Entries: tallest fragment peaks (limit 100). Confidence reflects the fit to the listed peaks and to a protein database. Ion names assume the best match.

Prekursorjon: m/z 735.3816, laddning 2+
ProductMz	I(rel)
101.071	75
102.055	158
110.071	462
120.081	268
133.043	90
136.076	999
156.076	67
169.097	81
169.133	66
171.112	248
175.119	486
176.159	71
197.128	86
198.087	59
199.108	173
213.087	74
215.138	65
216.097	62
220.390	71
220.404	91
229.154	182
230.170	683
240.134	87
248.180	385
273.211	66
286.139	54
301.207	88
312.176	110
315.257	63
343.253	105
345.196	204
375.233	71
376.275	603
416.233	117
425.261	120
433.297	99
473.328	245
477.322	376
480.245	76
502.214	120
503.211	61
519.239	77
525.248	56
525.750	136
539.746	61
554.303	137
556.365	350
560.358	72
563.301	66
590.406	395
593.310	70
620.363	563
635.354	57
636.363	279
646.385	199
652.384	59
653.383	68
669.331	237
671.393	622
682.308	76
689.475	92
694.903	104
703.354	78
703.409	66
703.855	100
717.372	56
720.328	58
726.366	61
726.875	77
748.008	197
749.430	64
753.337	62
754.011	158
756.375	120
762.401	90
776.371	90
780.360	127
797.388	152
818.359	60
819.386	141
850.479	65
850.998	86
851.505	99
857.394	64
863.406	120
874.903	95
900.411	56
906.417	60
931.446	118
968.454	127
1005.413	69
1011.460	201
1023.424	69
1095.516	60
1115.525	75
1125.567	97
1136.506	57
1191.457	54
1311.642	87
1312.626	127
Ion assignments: {"175.119": "y1", "375.233": "y3", "1125.567": "y10", "345.196": "b1", "416.233": "b2", "563.301": "b3", "762.401": "b5", "1095.516": "b8", "726.875": "prec-NH3++", "101.071": "imm. Q", "102.055": "imm. E", "120.081": "imm. F", "230.170": "cleaved tag"}
Best candidate: (+229.16)-DAFAQFGEVTR (0.90)
PTMs: a TMT 6/10/11-plex tag on the N-terminus
Molecular formula: C63[13C]4H101N16[15N]O20
Monoisotopic mass: 1468.7513 Da
Share of listed intensity explained: 16%
Bonds covered: 6 of 10
From protein: RNA-binding protein (DQK91_14255, A0A6P1ZE90)
Protein positions: 21-31
Organism: Oceanidesulfovibrio marinus
Stretches of unproven order: A4-Q5, F6-E8, V9-T10

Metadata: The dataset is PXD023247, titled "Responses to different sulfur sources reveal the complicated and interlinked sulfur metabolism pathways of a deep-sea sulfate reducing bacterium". Organism: Oceanidesulfovibrio marinus. The sample: run type: fraction series; strain: CS1; material: cells. Proteolysis was carried out with trypsin. Instrument: Q Exactive Plus (fragmentation by HCD).